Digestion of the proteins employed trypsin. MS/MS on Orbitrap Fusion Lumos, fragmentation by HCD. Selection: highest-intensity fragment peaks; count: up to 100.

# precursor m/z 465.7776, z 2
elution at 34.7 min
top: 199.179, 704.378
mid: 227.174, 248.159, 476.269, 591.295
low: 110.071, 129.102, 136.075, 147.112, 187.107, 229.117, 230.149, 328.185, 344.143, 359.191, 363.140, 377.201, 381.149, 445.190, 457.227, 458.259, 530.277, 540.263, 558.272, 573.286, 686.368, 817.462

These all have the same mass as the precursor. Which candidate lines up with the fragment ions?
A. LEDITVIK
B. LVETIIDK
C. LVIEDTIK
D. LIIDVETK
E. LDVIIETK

The answer is D, LIIDVETK.

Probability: 99%
Assigned peaks:
y1-H2O: 129.102
y1: 147.112
a2: 199.179
b2: 227.174
internal ID: 229.117
y2-H2O: 230.149
y2: 248.159
internal IDV: 328.185
internal DVE: 344.143
y3-H2O: 359.191
y3: 377.201
internal DVET: 445.190
internal IDVE: 457.227
y4-H2O: 458.259
y4: 476.269
y5-H2O: 573.286
y5: 591.295
y6-H2O: 686.368
y6: 704.378
y7: 817.462